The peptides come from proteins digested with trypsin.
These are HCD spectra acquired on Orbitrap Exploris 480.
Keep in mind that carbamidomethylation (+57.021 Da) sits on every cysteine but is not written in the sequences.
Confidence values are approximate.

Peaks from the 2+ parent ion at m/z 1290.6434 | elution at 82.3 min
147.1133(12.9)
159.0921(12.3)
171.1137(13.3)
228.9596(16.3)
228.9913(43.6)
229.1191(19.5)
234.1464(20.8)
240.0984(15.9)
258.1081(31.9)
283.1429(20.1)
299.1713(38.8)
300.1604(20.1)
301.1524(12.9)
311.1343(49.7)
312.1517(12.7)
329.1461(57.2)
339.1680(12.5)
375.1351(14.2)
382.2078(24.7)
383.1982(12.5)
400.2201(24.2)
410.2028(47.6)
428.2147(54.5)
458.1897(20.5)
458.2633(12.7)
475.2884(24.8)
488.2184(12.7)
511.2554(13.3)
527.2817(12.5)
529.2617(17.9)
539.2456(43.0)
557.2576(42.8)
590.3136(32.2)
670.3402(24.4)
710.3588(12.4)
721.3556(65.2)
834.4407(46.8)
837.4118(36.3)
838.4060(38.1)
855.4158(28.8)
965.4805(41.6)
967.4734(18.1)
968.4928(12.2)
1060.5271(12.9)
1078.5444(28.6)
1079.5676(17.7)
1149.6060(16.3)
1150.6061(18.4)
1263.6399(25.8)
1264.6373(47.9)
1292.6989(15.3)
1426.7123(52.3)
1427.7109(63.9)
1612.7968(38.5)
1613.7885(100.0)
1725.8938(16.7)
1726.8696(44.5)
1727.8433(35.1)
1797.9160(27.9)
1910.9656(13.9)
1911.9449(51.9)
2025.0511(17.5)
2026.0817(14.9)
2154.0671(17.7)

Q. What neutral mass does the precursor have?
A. Computed: 2579.272 Da. Method: (m/z − 1.00728) × 2.

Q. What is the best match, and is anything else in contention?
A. EGAAVEINALWYNALMIMDQISK, probability 99%

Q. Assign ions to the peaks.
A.
ion	m/z
y1 +K	147.1133
y2 +S	234.1464
y4 +QI	475.2884
y5 +D	590.3136
y6 +M	721.3556
y7 +I	834.4407
y8 +M	965.4805
y10 +AL	1149.6060
y11 +N	1263.6399
y12 +Y	1426.7123
y13 +W	1612.7968
y14 +L	1725.8938
y16 +NA	1910.9656
b3 +EGA	258.1081
b4 +A	329.1461
b5 +V	428.2147
b6 +E	557.2576
b7 +I	670.3402
b9 +NA	855.4158
b10 +L	968.4928
y4-NH3	458.2633
b3-H2O	240.0984
b4-H2O	311.1343
b5-H2O	410.2028
b6-H2O	539.2456
b9-H2O	837.4118
b9-NH3	838.4060
a4	301.1524
a5	400.2201
a6	529.2617
int(AV)	171.1137
int(VE)	229.1191
int(INA)	299.1713
int(MDQ)	375.1351
int(IMDQ)	488.2184
imm W	159.0921
y10 isotope	1150.6061
y12 isotope	1427.7109

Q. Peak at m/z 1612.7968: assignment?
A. m/z: 1612.7968 | Ion: y13 | Description: the last 13 residues (WYNALMIMDQISK), charge 1+